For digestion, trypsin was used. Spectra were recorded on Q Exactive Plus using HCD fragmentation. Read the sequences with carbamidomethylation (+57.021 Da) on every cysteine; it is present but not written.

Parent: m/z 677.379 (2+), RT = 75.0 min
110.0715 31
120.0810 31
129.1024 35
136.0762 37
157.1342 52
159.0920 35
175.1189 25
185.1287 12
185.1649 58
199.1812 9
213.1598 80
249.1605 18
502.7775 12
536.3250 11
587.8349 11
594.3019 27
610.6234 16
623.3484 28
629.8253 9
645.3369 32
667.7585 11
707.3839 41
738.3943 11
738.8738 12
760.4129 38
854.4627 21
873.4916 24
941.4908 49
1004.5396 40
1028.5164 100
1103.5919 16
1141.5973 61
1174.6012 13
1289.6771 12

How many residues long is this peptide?
It has 12 residues.

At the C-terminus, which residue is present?
Arginine [R].

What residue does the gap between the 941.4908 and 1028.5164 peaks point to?
They sit 87.0256 apart, and that matches serine (S) (residue mass 87.0320).

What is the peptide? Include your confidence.
VLLSSFLSQFGR
Assignment confidence: 0.99

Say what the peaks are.
immonium F 120.0810 | y1+ 175.1189 | a2+ 185.1649 | b2+ 213.1598 | y5+ 594.3019 | y6+ 707.3839 | y7+ 854.4627 | y8+ 941.4908 | y9+ 1028.5164 | y10+ 1141.5973

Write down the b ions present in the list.
b2.

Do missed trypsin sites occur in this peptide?
None present.

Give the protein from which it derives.
RNA 5'-monophosphate methyltransferase (BCDIN3D, Q7Z5W3), residues 144 to 155.

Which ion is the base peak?
What appears at m/z 1028.5164 is y9+, namely the last 9 residues (SSFLSQFGR), charge 1+.